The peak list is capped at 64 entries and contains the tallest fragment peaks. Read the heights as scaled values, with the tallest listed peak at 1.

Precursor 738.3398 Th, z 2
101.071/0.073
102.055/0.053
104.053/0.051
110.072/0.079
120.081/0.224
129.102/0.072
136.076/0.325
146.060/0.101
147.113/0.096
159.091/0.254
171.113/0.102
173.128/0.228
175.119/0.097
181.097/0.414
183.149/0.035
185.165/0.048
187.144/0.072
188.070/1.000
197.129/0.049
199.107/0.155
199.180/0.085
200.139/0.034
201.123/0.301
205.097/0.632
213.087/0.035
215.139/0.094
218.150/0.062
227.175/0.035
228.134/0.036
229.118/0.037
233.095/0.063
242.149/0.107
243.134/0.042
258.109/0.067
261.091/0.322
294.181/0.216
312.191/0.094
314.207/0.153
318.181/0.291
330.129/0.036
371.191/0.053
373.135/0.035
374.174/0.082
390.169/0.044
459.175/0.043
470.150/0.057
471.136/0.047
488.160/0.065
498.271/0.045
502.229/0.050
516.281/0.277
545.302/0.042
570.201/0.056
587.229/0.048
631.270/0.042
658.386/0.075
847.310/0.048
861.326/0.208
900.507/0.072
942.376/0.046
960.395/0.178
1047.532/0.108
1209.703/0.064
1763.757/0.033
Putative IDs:
#1 MEIQEDDVPTLW - high
Matched intensity: 40%
Bond coverage: 8 of 11
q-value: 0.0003
Measured neutral mass: 1474.665 Da
Cleavage: one end was not made by the enzyme
What each peak is: 101.071 -> Q immonium, 102.055 -> E immonium, 104.053 -> M immonium, 159.091 -> W immonium, 205.097 -> y1, 233.095 -> a2, 261.091 -> b2, 294.181 -> int(PTL-H2O), 312.191 -> int(PTL), 318.181 -> y2, 330.129 -> int(DDV), 371.191 -> int(EIQ), 373.135 -> int(QED), 374.174 -> b3, 459.175 -> int(EDDV), 488.160 -> int(QEDD), 498.271 -> y4-H2O, 502.229 -> b4, 516.281 -> y4, 631.270 -> b5, 861.326 -> b7, 942.376 -> b8-H2O, 960.395 -> b8

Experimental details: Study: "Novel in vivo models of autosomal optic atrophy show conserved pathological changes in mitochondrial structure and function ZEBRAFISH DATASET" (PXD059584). The material is from Danio rerio. Conditions of this sample: material: larval heads. Digestion enzyme: trypsin. Acquisition instrument: Q Exactive. Fragments with a clear isotope pattern were recalculated as singly charged ions.